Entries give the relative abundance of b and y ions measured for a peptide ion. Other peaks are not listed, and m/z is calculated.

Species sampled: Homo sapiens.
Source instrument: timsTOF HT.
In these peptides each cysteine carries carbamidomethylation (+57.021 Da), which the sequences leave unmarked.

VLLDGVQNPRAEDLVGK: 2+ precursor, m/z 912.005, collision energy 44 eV
mz:303.203 int:6538 (y3)
mz:416.287 int:3308 (y4)
mz:441.271 int:3000 (b4)
mz:498.292 int:5156 (b5)
mz:531.314 int:4307 (y5)
mz:660.356 int:3154 (y6)
mz:731.393 int:4692 (y7)
mz:839.462 int:10000 (b8)
mz:984.547 int:4539 (y9)
mz:1092.616 int:2922 (b10)
mz:1226.649 int:3845 (y11)

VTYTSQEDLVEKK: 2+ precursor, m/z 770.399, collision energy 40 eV
mz:275.208 int:8389 (y2)
mz:552.266 int:6289 (b5)
mz:860.472 int:9355 (y7)
mz:924.395 int:10000 (b8)
mz:1075.563 int:5483 (y9)
mz:1176.611 int:5483 (y10)
mz:1339.674 int:5483 (y11)

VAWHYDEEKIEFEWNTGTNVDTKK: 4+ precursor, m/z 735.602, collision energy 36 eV
mz:376.255 int:10000 (y3)
mz:579.764 int:6807 (b9^2+)
mz:704.394 int:8936 (y6)
mz:805.441 int:3936 (y7)
mz:862.463 int:6807 (y8)
mz:931.923 int:4468 (b14^2+)
mz:963.511 int:5215 (y9)
mz:988.944 int:5107 (b15^2+)
mz:1030.427 int:4788 (b8)

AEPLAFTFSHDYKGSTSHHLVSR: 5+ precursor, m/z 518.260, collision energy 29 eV
mz:361.219 int:6216 (y3)
mz:474.303 int:7769 (y4)
mz:540.781 int:10000 (y10^2+)
mz:604.828 int:8057 (y11^2+)
mz:611.362 int:4465 (y5)
mz:743.873 int:6992 (y13^2+)
mz:748.421 int:3591 (y6)
mz:812.403 int:2815 (y14^2+)
mz:855.919 int:9707 (y15^2+)
mz:979.977 int:5435 (y17^2+)
mz:1080.554 int:3689 (y10)

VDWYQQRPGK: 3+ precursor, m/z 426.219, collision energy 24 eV
mz:301.187 int:3445 (y3)
mz:438.738 int:2017 (y7^2+)
mz:457.288 int:2942 (y4)
mz:531.778 int:6973 (y8^2+)
mz:585.347 int:7817 (y5)
mz:589.291 int:10000 (y9^2+)
mz:713.405 int:9160 (y6)
mz:876.469 int:6133 (y7)